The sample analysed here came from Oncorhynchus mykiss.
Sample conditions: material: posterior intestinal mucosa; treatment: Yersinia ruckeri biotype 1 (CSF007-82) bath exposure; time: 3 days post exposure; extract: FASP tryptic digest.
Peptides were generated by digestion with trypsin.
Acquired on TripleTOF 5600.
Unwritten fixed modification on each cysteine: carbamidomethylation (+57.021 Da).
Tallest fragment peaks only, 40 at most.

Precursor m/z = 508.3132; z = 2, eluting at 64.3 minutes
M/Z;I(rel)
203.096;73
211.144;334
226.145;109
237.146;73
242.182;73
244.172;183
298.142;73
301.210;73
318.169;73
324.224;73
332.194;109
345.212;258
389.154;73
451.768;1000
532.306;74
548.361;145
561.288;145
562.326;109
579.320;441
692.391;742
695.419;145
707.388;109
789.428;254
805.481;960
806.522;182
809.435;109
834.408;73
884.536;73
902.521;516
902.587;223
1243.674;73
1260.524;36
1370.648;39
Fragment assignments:
- 211.144: b2
- 324.224: b3
- 345.212: y3
- 451.768: y8²⁺
- 579.320: y5
- 692.391: y6
- 805.481: y7
- 884.536: y8-H2O
- 902.521: y8
Candidates, best first:
#1 IPLLSFTPK (0.99)
Calculated monoisotopic mass: 1014.6114 Da
Precursor error: +0.5 ppm
Share of listed intensity explained: 63%
Bond coverage: 5 of 8
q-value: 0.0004
Neutral mass: 1014.612 Da
Order not shown by the fragments: S5-F6, T7-K9